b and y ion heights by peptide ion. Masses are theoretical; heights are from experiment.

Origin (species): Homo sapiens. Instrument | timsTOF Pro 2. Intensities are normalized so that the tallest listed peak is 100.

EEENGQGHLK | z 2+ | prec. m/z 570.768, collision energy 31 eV
- 397.26 | 57 <y3>;
- 454.28 | 49 <y4>;
- 582.34 | 52 <y5>;
- 639.36 | 100 <y6>;
- 753.40 | 12 <y7>;
- 882.44 | 63 <y8>

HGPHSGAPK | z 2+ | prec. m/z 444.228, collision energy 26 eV
- 244.17 | 39 <y2>;
- 315.20 | 42 <y3>;
- 429.20 | 40 <b4>;
- 459.26 | 63 <y5>;
- 573.25 | 68 <b6>;
- 596.32 | 19 <y6>;
- 644.29 | 100 <b7>;
- 693.37 | 53 <y7>;
- 750.39 | 53 <y8>

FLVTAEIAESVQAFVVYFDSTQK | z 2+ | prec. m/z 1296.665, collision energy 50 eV
- 532.31 | 43 <b5>;
- 661.36 | 77 <b6>;
- 725.35 | 51 <y6>;
- 774.44 | 54 <b7>;
- 888.41 | 38 <y7>;
- 974.52 | 20 <b9>;
- 987.48 | 100 <y8>;
- 1086.55 | 20 <y9>;
- 1432.71 | 20 <y12>

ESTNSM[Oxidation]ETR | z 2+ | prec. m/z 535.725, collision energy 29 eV
- 217.08 | 69 <b2>;
- 276.17 | 93 <y2>;
- 405.21 | 54 <y3>;
- 432.17 | 46 <b4>;
- 552.24 | 100 <y4>;
- 639.28 | 64 <y5>;
- 753.32 | 77 <y6>;
- 854.37 | 11 <y7>;
- 941.40 | 44 <y8>

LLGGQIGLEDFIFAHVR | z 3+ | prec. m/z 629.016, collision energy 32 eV
- 469.28 | 36 <b5>;
- 482.28 | 37 <y4>;
- 582.36 | 34 <b6>;
- 629.35 | 67 <y5>;
- 639.38 | 100 <b7>;
- 652.34 | 82 <y11²⁺>;
- 742.44 | 15 <y6>;
- 829.94 | 51 <y15²⁺>;
- 889.50 | 66 <y7>;
- 1303.68 | 40 <y11>

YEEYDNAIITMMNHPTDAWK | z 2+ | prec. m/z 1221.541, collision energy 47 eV
- 293.11 | 84 <b2>;
- 404.23 | 91 <y3>;
- 519.26 | 80 <y4>;
- 620.30 | 96 <y5>;
- 700.25 | 93 <b5>;
- 717.36 | 100 <y6>;
- 854.42 | 93 <y7>;
- 885.33 | 76 <b7>;
- 998.41 | 24 <b8>;
- 1588.67 | 49 <b13>

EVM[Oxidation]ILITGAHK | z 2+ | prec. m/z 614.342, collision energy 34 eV
- 284.17 | 86 <y2>;
- 355.21 | 68 <y3>;
- 376.15 | 35 <b3>;
- 412.23 | 13 <y4>;
- 489.24 | 36 <b4>;
- 513.28 | 83 <y5>;
- 602.32 | 47 <b5>;
- 626.36 | 33 <y6>;
- 739.45 | 100 <y7>;
- 852.53 | 42 <y8>;
- 999.57 | 33 <y9>

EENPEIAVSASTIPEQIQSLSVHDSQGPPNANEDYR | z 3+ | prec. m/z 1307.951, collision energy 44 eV
- 373.14 | 100 <b3>;
- 599.23 | 15 <b5>;
- 783.35 | 58 <b7>;
- 882.42 | 16 <b8>;
- 1291.10 | 30 <y23²⁺>;
- 1521.24 | 15 <b29²⁺>

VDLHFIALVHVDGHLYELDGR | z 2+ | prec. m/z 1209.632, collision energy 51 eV
- 232.14 | 76 <y2>;
- 460.25 | 70 <y4>;
- 465.25 | 78 <b4>;
- 612.31 | 100 <b5>;
- 725.40 | 73 <b6>;
- 752.36 | 81 <y6>;
- 796.44 | 48 <b7>;
- 909.52 | 70 <b8>;
- 1002.50 | 45 <y8>;
- 1008.59 | 40 <b9>;
- 1059.52 | 15 <y9>;
- 1174.55 | 16 <y10>

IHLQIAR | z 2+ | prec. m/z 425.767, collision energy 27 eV
- 246.16 | 14 <y2>;
- 251.15 | 5 <b2>;
- 359.24 | 8 <y3>;
- 364.23 | 10 <b3>;
- 487.30 | 15 <y4>;
- 492.29 | 14 <b4>;
- 600.38 | 100 <y5>;
- 737.44 | 10 <y6>

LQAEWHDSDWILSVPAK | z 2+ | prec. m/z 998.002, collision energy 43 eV
- 218.15 | 8 <y2>;
- 242.15 | 32 <b2>;
- 313.19 | 33 <b3>;
- 315.20 | 100 <y3>;
- 414.27 | 25 <y4>;
- 442.23 | 20 <b4>;
- 501.30 | 17 <y5>;
- 614.39 | 29 <y6>;
- 628.31 | 15 <b5>;
- 765.37 | 25 <b6>;
- 967.43 | 8 <b8>;
- 1082.45 | 16 <b9>;
- 1268.53 | 17 <b10>;
- 1381.62 | 9 <b11>

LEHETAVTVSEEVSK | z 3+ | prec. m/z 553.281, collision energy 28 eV
- 234.14 | 12 <y2>;
- 333.21 | 8 <y3>;
- 339.67 | 7 <y6²⁺>;
- 341.16 | 8 <b6²⁺>;
- 380.19 | 8 <b3>;
- 389.20 | 7 <y7²⁺>;
- 390.70 | 6 <b7²⁺>;
- 439.73 | 6 <y8²⁺>;
- 441.22 | 25 <b8²⁺>;
- 462.26 | 12 <y4>;
- 489.26 | 7 <y9²⁺>;
- 509.24 | 12 <b4>;
- 534.27 | 4 <b10²⁺>;
- 591.30 | 16 <y5>;
- 610.28 | 12 <b5>;
- 663.31 | 10 <b12²⁺>;
- 678.33 | 100 <y6>;
- 681.32 | 38 <b6>;
- 772.88 | 6 <y14²⁺>;
- 777.40 | 14 <y7>;
- 780.39 | 21 <b7>;
- 878.45 | 21 <y8>;
- 881.44 | 11 <b8>;
- 1048.55 | 4 <y10>